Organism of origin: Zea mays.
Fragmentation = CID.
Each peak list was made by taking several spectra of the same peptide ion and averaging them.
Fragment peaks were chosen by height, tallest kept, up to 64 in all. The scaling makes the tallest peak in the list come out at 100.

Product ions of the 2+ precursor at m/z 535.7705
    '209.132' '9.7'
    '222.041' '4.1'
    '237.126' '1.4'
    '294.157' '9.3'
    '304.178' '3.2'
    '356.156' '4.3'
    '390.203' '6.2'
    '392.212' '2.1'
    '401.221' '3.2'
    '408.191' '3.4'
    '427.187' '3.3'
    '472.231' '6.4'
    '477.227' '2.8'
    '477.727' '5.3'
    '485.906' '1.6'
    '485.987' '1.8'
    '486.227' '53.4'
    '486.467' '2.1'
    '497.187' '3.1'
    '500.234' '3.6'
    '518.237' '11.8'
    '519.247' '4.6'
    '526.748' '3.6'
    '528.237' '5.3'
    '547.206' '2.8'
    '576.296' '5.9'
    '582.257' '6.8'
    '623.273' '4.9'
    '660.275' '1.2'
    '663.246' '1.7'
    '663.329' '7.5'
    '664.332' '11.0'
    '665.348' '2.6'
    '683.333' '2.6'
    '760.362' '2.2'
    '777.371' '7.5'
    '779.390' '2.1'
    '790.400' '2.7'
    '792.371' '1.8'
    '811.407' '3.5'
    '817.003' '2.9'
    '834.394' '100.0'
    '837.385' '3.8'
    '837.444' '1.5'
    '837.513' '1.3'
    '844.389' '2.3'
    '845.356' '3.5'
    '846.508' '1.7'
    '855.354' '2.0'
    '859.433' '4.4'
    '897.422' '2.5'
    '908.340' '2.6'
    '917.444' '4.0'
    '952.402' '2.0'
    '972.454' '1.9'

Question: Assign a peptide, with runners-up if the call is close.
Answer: VHGNSSVSQR, probability 99%

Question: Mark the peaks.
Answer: 390.203 is y3 | 576.296 is y5 | 663.329 is y6 | 777.371 is y7 | 834.394 is y8 | 486.227 is y9++ | 237.126 is b2 | 294.157 is b3 | 408.191 is b4 | 582.257 is b6 | 209.132 is a2 | 526.748 is prec-H2O++

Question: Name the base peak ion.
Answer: You are looking at y8 at m/z 834.394, which corresponds to the last 8 residues (GNSSVSQR), charge 1+.

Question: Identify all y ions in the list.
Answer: y3, y5, y6, y7, y8 and y9.